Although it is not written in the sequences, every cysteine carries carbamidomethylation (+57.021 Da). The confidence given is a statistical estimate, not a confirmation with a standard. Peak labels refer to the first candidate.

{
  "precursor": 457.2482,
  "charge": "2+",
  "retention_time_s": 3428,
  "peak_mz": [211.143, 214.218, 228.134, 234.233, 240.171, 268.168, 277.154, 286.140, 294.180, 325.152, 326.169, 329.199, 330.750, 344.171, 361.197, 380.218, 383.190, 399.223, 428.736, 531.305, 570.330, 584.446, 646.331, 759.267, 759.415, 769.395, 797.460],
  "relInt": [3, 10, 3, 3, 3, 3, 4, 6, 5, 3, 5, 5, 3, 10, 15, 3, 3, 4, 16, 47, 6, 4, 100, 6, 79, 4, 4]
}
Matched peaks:
211.143 int. PL
240.171 a3
268.168 b3
277.154 b5^2
286.140 int. DK(ac)
326.169 int. PLD
344.171 y2-NH3
361.197 y2
380.218 y5^2
383.190 b4
399.223 int. LDK(ac)
428.736 y6^2
531.305 y3
646.331 y4
759.415 y5
Best match: GPLDK(ac)WR - secure, 99%
PTMs: acetylation on K5 | Monoisotopic mass: 912.4818 Da | Precursor error: +0.1 ppm | Explained intensity: 84% | Bond coverage: 5 of 6 | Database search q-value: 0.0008 | Residues whose order the peaks leave open: W6-R7

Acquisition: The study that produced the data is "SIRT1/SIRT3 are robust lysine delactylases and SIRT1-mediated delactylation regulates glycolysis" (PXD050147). The sample derives from Homo sapiens. The study asks whether the sirtuins SIRT1 and SIRT3 remove lysine lactylation (Kla) and which proteins they target. Proteins from wild-type, SIRT1 knockout and SIRT3 knockout HepG2 cells were digested, and lactylated or acetylated peptides were enriched with pan-specific antibodies and quantified. Recorded for this sample: strain: HepG2; material: cells; health: hepatoblastoma; genotype: wild type; extract: lysine acetylation peptide enrichment (pan anti-Kac). The protease used was trypsin. Acquired on Q Exactive HF with HCD.